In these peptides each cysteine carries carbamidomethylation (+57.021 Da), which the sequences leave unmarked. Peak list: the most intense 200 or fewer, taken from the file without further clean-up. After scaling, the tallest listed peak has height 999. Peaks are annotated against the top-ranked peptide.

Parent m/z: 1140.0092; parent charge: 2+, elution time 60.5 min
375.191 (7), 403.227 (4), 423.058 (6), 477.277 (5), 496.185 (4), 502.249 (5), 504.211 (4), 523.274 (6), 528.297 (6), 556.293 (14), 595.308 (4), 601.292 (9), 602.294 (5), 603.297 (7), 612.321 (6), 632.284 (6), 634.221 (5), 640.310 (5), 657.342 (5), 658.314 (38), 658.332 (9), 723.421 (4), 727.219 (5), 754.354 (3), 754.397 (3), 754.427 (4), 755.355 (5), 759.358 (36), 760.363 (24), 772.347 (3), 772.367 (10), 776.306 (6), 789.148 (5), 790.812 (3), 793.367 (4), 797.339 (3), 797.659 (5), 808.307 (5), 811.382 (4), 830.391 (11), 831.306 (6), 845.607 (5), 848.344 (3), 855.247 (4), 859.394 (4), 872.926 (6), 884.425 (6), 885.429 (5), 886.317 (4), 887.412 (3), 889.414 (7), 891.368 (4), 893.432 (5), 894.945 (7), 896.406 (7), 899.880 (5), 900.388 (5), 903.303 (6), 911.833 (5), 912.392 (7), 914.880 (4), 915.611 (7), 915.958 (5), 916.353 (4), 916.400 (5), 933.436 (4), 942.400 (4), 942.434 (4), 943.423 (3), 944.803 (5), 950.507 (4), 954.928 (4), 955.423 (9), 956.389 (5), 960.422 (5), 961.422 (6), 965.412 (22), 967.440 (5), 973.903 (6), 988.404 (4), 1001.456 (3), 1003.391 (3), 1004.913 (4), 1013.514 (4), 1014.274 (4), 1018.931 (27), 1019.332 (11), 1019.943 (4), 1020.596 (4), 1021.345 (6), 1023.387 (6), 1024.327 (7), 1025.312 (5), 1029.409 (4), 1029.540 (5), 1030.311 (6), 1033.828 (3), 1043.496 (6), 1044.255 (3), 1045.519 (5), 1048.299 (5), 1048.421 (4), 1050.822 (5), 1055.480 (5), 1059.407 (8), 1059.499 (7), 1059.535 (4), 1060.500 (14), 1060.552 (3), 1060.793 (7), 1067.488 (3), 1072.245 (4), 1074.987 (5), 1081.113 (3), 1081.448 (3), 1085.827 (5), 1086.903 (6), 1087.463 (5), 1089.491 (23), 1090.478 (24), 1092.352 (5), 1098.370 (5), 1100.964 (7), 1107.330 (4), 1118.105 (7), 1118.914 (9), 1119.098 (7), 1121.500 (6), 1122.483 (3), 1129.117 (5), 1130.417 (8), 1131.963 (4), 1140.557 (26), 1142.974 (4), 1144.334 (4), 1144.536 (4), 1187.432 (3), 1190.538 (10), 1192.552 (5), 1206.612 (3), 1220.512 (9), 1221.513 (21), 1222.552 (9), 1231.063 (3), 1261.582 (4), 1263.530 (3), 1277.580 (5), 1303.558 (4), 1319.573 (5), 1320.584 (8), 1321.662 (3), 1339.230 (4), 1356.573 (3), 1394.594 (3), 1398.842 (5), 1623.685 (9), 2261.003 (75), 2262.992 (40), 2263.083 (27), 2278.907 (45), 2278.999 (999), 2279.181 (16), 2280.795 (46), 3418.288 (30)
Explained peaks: y3 at 375.19 | y5 at 601.29 | y6 at 658.31 | y7 at 759.36 | y8 at 887.41 | y10 at 1089.49 | y11 at 1220.51 | y12 at 1319.57 | y19^2 at 1018.93 | b5 at 556.29 | b6 at 657.34 | b7 at 772.37 | b9 at 960.42 | b10 at 1059.50 | b11 at 1190.54 | b12 at 1277.58 | y6-H2O at 640.31 | b7-H2O at 754.35 | b8-H2O at 811.38 | b9-H2O at 942.40 | a5 at 528.30 | precursor at 2279.00 | y5 13C at 602.29 | y7 13C at 760.36 | b9 13C at 961.42
Proposed peptide: LEELATDGMVMSDQTGPEEAR
Conf.: fairly confident
Formula: C92H151N25O38S2 | Explained intensity: 55% | Protein: ZP domain-containing protein (LOC116066630, A0A8C9YCV3) | Location: 616-636 | Measured neutral mass: 2278.004 Da | Residues whose order the peaks leave open: L1-E2, E3-A5, G8-M9, P17-E18, E19-R21

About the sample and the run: Digestion: trypsin. The measurements were made on timsTOF Pro.